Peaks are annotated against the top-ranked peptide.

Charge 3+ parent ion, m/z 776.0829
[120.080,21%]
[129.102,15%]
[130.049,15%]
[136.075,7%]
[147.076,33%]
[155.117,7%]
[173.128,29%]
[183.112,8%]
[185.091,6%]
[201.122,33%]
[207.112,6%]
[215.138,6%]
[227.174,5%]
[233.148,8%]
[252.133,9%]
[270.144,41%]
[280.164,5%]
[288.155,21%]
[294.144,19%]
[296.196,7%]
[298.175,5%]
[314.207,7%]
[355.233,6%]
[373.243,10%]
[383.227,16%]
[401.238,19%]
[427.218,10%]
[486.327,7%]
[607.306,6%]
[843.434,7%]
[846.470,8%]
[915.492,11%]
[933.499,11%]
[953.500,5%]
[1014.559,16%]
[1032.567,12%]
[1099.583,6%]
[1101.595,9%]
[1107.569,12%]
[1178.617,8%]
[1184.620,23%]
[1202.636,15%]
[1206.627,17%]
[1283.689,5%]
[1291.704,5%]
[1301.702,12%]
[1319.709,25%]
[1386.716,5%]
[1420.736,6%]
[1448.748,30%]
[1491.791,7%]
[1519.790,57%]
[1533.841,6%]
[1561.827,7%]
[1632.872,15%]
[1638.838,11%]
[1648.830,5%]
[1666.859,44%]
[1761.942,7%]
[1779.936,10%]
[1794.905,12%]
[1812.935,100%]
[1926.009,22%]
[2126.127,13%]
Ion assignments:
  147.076 y1
  294.144 y2
  607.306 y5
  843.434 y7
  1099.583 y9
  1386.716 y11
  1812.935 y15
  1926.009 y16
  2126.127 y18
  201.122 b2
  288.155 b3
  401.238 b4
  130.049 y1-NH3
  1794.905 y15-H2O
  183.112 b2-H2O
  270.144 b3-H2O
  383.227 b4-H2O
  173.128 a2
  373.243 a4
  185.091 int PS
  227.174 int LL
  280.164 int LPS-H2O
  296.196 int SLL-H2O
  298.175 int LPS
  314.207 int SLL
  427.218 int PSLE
  120.080 imm. F
Possible peptides:
1. LSSLLPSLETWKQHVLEAFQ, probability 0.99
Modifications: none
Calculated mass: 2325.2369 Da
Mass error: -4.3 ppm
Intensity explained: 51%
Bond coverage: 10 of 19
From protein: D-3-phosphoglycerate dehydrogenase (Phgdh, Q61753)
Organism: Mus musculus
Neutral mass: 2325.227 Da

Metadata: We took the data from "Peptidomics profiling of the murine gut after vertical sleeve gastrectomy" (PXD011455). In terms of species, the sample is from Mus musculus. The study asks whether raised plasma GLP-1 and PYY after bariatric surgery come from changes in gut hormone production. Peptides were profiled in stomach, intestinal regions and pancreas of mice after vertical sleeve gastrectomy or sham surgery. Conditions of this sample: extract: 80% acetonitrile supernatant, HLB solid phase extraction, reduced and alkylated peptides. There was no protease digestion in this experiment. Instrument of acquisition: Q Exactive.